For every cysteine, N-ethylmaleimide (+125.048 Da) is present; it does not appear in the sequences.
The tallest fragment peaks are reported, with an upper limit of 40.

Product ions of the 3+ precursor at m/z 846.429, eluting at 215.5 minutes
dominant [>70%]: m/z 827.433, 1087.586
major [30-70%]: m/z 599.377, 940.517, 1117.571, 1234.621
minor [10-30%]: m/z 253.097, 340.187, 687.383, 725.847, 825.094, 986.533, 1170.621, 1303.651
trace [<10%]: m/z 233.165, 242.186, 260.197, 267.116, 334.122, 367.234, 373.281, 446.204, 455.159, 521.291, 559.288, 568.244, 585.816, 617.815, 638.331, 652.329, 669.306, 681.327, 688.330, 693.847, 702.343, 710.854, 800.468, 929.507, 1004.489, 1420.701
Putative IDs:
* IKGPQYLEGMWM(+15.99)FICPELLK (99%)
Molecular formula: C119H181N25O30S3
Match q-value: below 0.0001
From protein: FI07923p (Karybeta3, Q9VN44)
Location: 737-756
Species: Drosophila melanogaster
Precursor neutral mass: 2536.265 Da
Peak assignments: y_8 at 1087.586, y_6 at 827.433, y_7 at 940.517, b_10 at 1117.571, y_5 at 599.377, y_9 at 1234.621, y_9-CH4SO at 1170.621, b_11 at 1303.651, b_9 at 986.533, b_12 2+ at 725.847, b_6 at 687.383, int. PEL at 340.187, parent-CH4SO 3+ at 825.094, int. WM(+15.99) at 334.122, int. ICPE at 568.244, b_2 at 242.186, y_2 at 260.197, y_3 at 373.281, y_10 at 1420.701, int. CPE at 455.159, b_7 at 800.468, y_10 2+ at 710.854, b_10 2+ at 559.288, b_8 at 929.507, y_9-CH4SO 2+ at 585.816, b_11 2+ at 652.329, y_9 2+ at 617.815, y_10-NH3 2+ at 702.343, int. PQYLEG at 688.330, int. GPQY at 446.204

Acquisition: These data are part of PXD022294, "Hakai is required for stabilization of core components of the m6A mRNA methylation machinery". Sample: Drosophila melanogaster. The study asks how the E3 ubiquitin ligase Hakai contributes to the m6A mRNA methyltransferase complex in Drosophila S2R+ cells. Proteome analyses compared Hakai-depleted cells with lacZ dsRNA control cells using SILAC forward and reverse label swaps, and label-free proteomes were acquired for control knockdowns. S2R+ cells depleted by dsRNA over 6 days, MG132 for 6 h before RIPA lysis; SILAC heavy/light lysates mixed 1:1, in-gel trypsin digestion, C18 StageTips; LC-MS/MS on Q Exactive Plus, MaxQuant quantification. Experimental condition: strain: S2R+; material: cells; genotype: control knockdown (lacZ dsRNA). Digest: trypsin. Instrument and fragmentation method: Q Exactive Plus, HCD.